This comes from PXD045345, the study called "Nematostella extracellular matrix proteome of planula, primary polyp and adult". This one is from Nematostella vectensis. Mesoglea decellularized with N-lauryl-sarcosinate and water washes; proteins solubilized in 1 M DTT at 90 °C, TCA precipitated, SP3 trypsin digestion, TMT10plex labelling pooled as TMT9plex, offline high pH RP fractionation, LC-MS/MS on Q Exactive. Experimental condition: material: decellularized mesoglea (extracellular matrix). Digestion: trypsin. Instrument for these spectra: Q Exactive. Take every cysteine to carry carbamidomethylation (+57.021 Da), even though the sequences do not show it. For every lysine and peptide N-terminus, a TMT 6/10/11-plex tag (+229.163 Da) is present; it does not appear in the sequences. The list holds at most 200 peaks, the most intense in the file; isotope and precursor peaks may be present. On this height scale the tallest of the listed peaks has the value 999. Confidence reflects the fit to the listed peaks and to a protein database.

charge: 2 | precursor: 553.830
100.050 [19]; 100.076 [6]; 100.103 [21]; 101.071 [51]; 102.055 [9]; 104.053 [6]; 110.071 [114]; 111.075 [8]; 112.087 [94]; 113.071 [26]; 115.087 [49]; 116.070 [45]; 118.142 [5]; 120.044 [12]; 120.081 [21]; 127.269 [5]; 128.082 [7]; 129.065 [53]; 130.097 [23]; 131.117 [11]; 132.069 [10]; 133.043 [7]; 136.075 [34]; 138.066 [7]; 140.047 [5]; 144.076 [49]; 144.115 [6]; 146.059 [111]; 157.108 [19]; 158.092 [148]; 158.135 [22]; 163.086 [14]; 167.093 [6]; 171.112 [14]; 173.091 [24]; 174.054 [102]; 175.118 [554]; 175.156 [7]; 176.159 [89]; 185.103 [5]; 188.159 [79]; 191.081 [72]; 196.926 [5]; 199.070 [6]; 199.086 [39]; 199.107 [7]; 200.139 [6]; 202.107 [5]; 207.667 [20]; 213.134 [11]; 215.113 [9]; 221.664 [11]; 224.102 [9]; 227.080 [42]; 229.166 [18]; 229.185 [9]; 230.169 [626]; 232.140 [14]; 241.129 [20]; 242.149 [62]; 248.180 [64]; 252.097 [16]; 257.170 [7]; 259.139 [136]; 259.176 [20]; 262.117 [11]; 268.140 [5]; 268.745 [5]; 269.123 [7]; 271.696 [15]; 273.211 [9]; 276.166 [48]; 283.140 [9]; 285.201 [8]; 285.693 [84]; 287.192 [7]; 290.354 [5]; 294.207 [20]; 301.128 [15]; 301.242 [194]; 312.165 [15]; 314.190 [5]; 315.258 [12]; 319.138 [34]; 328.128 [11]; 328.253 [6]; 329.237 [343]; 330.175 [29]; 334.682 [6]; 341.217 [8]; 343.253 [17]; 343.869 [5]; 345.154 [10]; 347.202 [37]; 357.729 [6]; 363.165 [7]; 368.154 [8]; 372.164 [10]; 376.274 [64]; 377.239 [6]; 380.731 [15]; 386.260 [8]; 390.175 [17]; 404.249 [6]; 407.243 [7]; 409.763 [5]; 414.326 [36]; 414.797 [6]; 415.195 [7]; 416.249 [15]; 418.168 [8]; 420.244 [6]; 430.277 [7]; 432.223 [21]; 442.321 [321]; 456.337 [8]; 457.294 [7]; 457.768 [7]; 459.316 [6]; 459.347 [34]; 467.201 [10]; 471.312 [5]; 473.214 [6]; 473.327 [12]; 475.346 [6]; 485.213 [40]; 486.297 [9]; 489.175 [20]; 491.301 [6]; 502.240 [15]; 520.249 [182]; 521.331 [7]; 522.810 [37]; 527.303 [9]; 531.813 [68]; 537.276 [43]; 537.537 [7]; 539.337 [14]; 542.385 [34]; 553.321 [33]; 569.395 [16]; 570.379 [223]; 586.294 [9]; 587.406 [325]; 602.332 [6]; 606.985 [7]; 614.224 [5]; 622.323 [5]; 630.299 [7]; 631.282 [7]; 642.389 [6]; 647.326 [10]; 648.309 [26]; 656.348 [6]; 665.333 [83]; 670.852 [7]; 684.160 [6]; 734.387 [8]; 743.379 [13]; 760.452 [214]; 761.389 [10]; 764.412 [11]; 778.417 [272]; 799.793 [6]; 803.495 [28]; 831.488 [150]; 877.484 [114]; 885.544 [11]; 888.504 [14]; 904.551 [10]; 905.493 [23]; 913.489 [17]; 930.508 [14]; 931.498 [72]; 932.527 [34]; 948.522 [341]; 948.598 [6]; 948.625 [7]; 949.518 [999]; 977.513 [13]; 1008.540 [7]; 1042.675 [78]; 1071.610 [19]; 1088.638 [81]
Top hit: VIQW[Trp->Kynurenin]ATR
ID confidence: highly likely
Mods: oxidation to kynurenine on W4
Theoretical neutral mass: 1105.6447 Da
Intensity explained: 46%
Order taken from the database: none
Assigned peaks:
Imm-Q 101.071
Imm-R-NH3 112.087
y1-H2O 157.108
y1-NH3 158.092
y1 175.118
tag ion 230.169
y2-NH3 259.139
y2 276.166
a1 301.242
b1 329.237
y3-NH3 330.175
int W[Trp->Kynurenin]AT-H2O 345.154
y3 347.202
int W[Trp->Kynurenin]AT 363.165
int QW[Trp->Kynurenin]A 390.175
a2 414.326
int IQW[Trp->Kynurenin] 432.223
b2 442.321
y4-NH3 520.249
y4 537.276
a3 542.385
b3 570.379
y5-H2O 647.326
y5-NH3 648.309
y5 665.333
b4 760.452
y6-NH3 761.389
y6 778.417
a5 803.495
b5 831.488